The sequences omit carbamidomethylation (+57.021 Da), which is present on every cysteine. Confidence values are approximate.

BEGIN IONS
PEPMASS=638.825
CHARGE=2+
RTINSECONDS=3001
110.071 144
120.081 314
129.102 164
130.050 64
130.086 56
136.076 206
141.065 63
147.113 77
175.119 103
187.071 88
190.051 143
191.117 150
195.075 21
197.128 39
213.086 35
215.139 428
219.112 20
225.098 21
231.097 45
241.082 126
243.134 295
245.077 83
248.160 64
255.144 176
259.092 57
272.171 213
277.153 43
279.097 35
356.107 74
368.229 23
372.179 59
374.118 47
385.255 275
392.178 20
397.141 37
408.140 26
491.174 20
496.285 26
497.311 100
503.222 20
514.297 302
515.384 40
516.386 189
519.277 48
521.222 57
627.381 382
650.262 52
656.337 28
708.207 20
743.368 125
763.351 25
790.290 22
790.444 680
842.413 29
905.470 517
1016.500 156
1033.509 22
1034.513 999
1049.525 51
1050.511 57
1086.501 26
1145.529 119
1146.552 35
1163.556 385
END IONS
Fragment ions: y1 = 175.12, y2 = 272.17, y3 = 385.26, y4 = 514.30, y5 = 627.38, y6 = 790.44, y7 = 905.47, y8 = 1034.51, y9 = 1163.56, b2 = 243.13, b3 = 372.18, b5 = 650.26, b6 = 763.35, y2-17 = 255.14, y3-17 = 368.23, y4-18 = 496.29, y8-18 = 1016.50, a2 = 215.14, internal EE-28 = 231.10, internal EE-18 = 241.08, internal ED = 245.08, internal EE = 259.09, internal YL = 277.15, internal DY = 279.10, internal EED-18 = 356.11, internal EED = 374.12, internal DYL = 392.18, internal EDY = 408.14, internal EDYL = 521.22, immonium Y = 136.08
Peptide candidates:
* IEEDYLELPR (99%)
Monoisotopic mass: 1275.6347 Da; Intensity explained: 71%; Backbone bonds with an ion: 9 of 9; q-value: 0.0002; Measured neutral mass: 1275.635 Da; Order not shown by the fragments: none
Probable co-eluting peptide: AFQANTTPHHHHVEENEEGEEEGEDEVSHGDVTK/6 at m/z 638.28, with y1 = 147.11, b2 = 219.11, y2 = 248.16, y5 = 519.28, y6 = 656.34, y7 = 743.37, y10 = 1086.50

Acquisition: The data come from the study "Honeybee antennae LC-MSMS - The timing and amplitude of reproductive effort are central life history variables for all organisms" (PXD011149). organism=Apis mellifera. The study asks why honey bees selected for royal jelly production raise far more queens, focusing on sensory differences in nurse bees. Antennal proteomes of nurse bees from unselected Italian bees and royal jelly bees (3 colonies each) were compared by label-free quantification. enzyme=trypsin. What were the spectra measured on? Q Exactive.